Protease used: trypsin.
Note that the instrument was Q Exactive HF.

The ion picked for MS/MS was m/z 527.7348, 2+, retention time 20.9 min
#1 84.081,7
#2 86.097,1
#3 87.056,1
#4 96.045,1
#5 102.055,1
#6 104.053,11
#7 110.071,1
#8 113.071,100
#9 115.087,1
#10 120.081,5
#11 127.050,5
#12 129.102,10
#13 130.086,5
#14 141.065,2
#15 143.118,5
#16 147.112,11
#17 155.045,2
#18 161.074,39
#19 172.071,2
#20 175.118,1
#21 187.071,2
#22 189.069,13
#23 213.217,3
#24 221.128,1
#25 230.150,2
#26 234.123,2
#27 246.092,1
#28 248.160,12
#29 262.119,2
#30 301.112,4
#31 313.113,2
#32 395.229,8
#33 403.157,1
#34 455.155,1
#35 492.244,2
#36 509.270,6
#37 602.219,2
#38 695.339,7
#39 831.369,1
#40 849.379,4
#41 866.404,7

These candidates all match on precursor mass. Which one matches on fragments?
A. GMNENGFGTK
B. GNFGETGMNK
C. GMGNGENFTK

Answer: C
Matched ions (b and y): 5 for A, 2 for B and 8 for C.

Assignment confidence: 0.99
Matched peaks: 84.081 immonium K-NH3; 87.056 immonium N; 102.055 immonium E; 104.053 immonium M; 120.081 immonium F; 129.102 y1-H2O; 130.086 y1-NH3; 147.112 y1; 161.074 a2; 172.071 int GN; 187.071 int GE; 189.069 b2; 230.150 y2-H2O; 234.123 int NF-CO; 246.092 b3; 248.160 y2; 262.119 int NF; 301.112 int NGE; 395.229 y3; 492.244 y4-NH3; 509.270 y4; 695.339 y6; 849.379 y8-NH3; 866.404 y8